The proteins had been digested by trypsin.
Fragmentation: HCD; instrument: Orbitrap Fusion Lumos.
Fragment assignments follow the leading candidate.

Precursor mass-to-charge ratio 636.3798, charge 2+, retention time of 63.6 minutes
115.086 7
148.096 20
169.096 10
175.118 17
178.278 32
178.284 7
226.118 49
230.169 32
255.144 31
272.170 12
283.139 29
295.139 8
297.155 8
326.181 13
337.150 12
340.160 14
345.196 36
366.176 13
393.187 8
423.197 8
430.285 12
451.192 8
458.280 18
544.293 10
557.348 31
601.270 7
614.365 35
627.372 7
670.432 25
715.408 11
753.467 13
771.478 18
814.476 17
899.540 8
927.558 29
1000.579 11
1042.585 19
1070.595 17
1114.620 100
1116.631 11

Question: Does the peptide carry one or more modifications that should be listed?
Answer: Yes, it has a TMT 6/10/11-plex tag on the N-terminus.

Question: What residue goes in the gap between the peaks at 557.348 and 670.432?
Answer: The interval measures 113.084 and matches leucine or isoleucine (L/I), residue mass 113.084.

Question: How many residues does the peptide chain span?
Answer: Length: 9 residues.

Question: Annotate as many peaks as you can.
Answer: 175.12 is y1, 715.41 is y6, 814.48 is y7, 927.56 is y8, 345.20 is b1, 458.28 is b2, 557.35 is b3, 670.43 is b4, 430.29 is a2, 627.37 is precursor-H2O^2+, 230.17 is whole tag

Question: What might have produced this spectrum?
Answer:
1. (+229.16)-DIVLLEQGR - 99%

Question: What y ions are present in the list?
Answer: y1, y6, y7 and y8.

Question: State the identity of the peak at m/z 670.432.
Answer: mz=670.432; ion=b4; description=the first 4 residues (DIVL), charge 1+

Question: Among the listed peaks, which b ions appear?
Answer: b1, b2, b3 and b4.

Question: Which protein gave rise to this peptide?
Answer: Pyruvate dehydrogenase phosphatase regulatory subunit, mitochondrial (A0A8C0SNG9, Canis lupus), residues 67 to 75; number of other genes with the same peptide: 3.